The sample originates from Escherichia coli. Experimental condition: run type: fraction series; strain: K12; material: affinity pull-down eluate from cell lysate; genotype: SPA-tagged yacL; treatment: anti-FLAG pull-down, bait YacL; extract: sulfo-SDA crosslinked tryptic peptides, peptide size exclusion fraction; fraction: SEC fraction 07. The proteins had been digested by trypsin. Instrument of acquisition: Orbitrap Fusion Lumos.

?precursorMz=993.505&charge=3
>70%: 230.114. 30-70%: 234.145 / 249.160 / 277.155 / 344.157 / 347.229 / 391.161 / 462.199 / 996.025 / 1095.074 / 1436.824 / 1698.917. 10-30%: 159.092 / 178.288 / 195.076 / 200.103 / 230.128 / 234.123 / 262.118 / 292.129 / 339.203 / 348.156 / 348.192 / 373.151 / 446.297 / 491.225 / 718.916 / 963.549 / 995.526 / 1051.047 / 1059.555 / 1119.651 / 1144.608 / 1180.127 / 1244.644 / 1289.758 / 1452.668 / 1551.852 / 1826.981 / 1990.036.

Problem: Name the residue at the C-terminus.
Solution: Lysine, i.e. K.

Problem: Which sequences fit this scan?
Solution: {"TQNFEAVAQYQFDFGLRPSLGYVLSK": "99%"}

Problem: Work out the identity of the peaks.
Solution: internal AQ at 200.10, b2+ at 230.11, internal NF-CO at 234.12, y2+ at 234.15, internal NF at 262.12, internal QY at 292.13, b3+ at 344.16, y3+ at 347.23, internal FEA at 348.16, internal NFE-H2O at 373.15, internal NFE at 391.16, y4+ at 446.30, internal NFEA at 462.20, b4+ at 491.23, y13++ at 718.92, y9+ at 963.55, y17++ at 995.53, y17++ iso1 at 996.03, y18-NH3++ at 1051.05, y18++ at 1059.56, y19++ at 1095.07, y10+ at 1119.65, y20++ at 1144.61, y21++ at 1180.13, y22++ at 1244.64, y12+ at 1289.76, y13+ at 1436.82, y14+ at 1551.85, y15+ at 1698.92, y16+ at 1826.98, y17+ at 1990.04